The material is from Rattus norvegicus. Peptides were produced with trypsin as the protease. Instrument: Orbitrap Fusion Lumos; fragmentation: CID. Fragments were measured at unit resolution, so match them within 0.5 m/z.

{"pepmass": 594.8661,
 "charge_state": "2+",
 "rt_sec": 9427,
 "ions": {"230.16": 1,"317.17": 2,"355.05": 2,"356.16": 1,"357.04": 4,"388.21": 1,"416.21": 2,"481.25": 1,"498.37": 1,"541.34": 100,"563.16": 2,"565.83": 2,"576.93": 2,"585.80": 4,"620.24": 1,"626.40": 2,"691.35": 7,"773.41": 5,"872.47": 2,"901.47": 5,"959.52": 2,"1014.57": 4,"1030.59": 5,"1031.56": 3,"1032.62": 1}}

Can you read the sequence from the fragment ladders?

Converting the precursor at m/z 594.8661 (2+) to neutral mass gives 1187.718 Da.

y series read C-terminus first; origin at water plus a proton (19.018):
y? 626.40: +607.38 = an unresolved gap
y? 773.41: +147.01 = F
y? 872.47: +99.06 = V
The last y ion falls 316.25 short of MH+, which corresponds to S with the terminal +229.16

We read the b series from the N-terminus, starting from a proton (1.007):
b1 317.17: +316.16 = S with the terminal +229.16
b2 416.21: +99.04 = V
b3 563.16: +146.95 = F
b4 620.24: +57.08 = G
b5 691.35: +71.11 = A
b7 901.47: +210.12 = possibly L/I + P
b8 1014.57: +113.10 = L/I
End of the b ladder to MH+ - H2O: 156.14 = R

Together the steps give [TMT6plex]-SVFGA[210.12]LR, with each open stretch written as its mass. I and L are not distinguished.

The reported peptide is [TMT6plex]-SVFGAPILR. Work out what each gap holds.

210.12 Da is PI, whose residues add up to 210.137.
Whole peptide: calculated 1187.723 Da, measured 1187.718.

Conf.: 99%
Annotated peaks:
mz,ion
626.40,y6
773.41,y7
872.47,y8
317.17,b1
416.21,b2
563.16,b3
620.24,b4
691.35,b5
901.47,b7
1014.57,b8
388.21,a2
585.80,precursor-H2O++